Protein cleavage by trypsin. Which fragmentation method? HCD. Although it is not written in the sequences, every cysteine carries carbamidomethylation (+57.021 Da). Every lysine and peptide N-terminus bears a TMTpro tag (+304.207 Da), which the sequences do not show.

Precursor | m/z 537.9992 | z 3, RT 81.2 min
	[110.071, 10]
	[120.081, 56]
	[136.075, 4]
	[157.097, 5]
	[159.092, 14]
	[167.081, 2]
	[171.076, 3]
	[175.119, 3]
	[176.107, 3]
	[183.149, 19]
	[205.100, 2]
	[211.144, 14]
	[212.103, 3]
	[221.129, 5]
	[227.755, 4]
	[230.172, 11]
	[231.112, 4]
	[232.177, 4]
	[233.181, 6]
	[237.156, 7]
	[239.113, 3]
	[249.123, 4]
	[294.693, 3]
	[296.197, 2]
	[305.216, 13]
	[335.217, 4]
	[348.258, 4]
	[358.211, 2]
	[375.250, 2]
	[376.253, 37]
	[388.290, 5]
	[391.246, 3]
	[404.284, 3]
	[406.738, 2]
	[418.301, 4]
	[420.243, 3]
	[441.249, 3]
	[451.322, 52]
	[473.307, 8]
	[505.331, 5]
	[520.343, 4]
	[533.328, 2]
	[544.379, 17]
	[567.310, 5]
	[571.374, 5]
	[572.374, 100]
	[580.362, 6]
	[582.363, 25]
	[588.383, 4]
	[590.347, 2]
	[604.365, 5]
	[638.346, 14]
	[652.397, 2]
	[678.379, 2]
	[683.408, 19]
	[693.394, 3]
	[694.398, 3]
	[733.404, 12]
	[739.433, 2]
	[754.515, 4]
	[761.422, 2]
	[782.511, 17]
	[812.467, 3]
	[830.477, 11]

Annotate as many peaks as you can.
451.322 = y1+ +K, 582.363 = y2+ +M, 683.408 = y3+ +T, 830.477 = y4+ +F, 376.253 = b1+ +A, 473.307 = b2+ +P, 572.374 = b3+ +V, 782.511 = b5+ +PL, 812.467 = y4-H2O+, 406.738 = y4-H2O++, 348.258 = a1+, 544.379 = a3+, 754.515 = a5+, 183.149 = internal PL-CO, 211.144 = internal PL, 221.129 = internal FT-CO, 231.112 = internal FT-H2O, 249.123 = internal FT, 358.211 = internal PLF, 120.081 = immonium F, 305.216 = cleaved tag

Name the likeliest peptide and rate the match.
{"APVPLFTMK": "99%"}

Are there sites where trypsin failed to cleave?
No missed cleavages.